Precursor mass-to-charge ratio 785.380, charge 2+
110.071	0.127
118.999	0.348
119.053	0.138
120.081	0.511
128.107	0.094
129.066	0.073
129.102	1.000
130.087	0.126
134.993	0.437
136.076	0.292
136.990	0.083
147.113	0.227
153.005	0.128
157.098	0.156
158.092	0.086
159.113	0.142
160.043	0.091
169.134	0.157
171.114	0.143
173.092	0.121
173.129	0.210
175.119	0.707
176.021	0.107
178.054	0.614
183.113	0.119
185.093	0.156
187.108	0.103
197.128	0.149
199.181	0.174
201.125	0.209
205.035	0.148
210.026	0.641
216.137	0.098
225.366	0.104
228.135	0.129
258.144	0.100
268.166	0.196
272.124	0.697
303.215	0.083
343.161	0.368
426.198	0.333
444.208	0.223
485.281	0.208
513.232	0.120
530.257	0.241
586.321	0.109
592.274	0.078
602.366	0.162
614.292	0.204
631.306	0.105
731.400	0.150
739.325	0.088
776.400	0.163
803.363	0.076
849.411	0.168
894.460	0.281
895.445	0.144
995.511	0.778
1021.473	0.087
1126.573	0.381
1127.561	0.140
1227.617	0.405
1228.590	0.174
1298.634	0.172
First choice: [Carbamyl]-DLATMTYEEVAKR 70%; alternatively anything else 30%
Observed mass: 1568.745 Da
Ion assignments:
110.071	0.127 "?"
118.999	0.348 "?"
119.053	0.138 "?"
120.081	0.511 "?"
128.107	0.094 "?"
129.066	0.073 "?"
129.102	1.000 "?"
130.087	0.126 "?"
134.993	0.437 "?"
136.076	0.292 "imm. Y"
136.990	0.083 "?"
147.113	0.227 "?"
153.005	0.128 "?"
157.098	0.156 "?"
158.092	0.086 "y1-NH3"
159.113	0.142 "?"
160.043	0.091 "?"
169.134	0.157 "?"
171.114	0.143 "?"
173.092	0.121 "?"
173.129	0.210 "?"
175.119	0.707 "y1"
176.021	0.107 "?"
178.054	0.614 "?"
183.113	0.119 "?"
185.093	0.156 "?"
187.108	0.103 "?"
197.128	0.149 "?"
199.181	0.174 "?"
201.125	0.209 "?"
205.035	0.148 "?"
210.026	0.641 "?"
216.137	0.098 "?"
225.366	0.104 "?"
228.135	0.129 "?"
258.144	0.100 "?"
268.166	0.196 "?"
272.124	0.697 "b2"
303.215	0.083 "y2"
343.161	0.368 "b3"
426.198	0.333 "b4-H2O"
444.208	0.223 "b4"
485.281	0.208 "?"
513.232	0.120 "?"
530.257	0.241 "?"
586.321	0.109 "?"
592.274	0.078 "?"
602.366	0.162 "y5"
614.292	0.204 "?"
631.306	0.105 "?"
731.400	0.150 "y6"
739.325	0.088 "?"
776.400	0.163 "?"
803.363	0.076 "?"
849.411	0.168 "?"
894.460	0.281 "y7"
895.445	0.144 "?"
995.511	0.778 "y8"
1021.473	0.087 "?"
1126.573	0.381 "y9"
1127.561	0.140 "?"
1227.617	0.405 "y10"
1228.590	0.174 "?"
1298.634	0.172 "y11"

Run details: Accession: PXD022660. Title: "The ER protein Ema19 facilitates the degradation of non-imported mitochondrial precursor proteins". Species in the dataset: Chlamydomonas reinhardtii and Saccharomyces cerevisiae. The peptides result from digestion with trypsin. The data come from Q Exactive HF. The peak lists were processed by MaxQuant, which moves fragments of known charge to their 1+ m/z.